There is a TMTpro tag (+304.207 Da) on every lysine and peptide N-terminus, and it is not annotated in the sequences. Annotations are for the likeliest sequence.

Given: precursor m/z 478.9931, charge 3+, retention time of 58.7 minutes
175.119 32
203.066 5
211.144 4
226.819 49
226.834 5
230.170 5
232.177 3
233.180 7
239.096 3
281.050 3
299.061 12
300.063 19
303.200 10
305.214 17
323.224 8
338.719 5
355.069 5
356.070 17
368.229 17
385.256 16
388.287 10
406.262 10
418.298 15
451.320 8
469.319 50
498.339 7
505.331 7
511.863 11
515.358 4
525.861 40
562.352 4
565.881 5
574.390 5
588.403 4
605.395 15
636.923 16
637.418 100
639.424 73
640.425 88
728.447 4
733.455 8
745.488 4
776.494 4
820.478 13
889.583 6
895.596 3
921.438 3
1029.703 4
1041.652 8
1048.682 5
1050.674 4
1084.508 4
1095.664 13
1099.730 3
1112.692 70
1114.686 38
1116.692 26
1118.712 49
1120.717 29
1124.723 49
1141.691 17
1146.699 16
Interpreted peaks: 175.12 = y1, 305.21 = cleaved tag, 368.23 = y3-NH3, 385.26 = y3, 406.26 = b1, 469.32 = b3^2, 498.34 = y4, 505.33 = b2, 515.36 = y6^2, 525.86 = b4^2, 574.39 = b5^2, 1029.70 = y6
Best hit: TVKLPLR
Probability: 0.99
Modified residues: only the fixed ones | Share of listed intensity explained: 19% | Bond coverage: 6 of 6 | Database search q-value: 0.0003 | Order not fixed by the main ion series: none

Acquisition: Cleaved with trypsin. Instrument for these spectra: Orbitrap Fusion Lumos.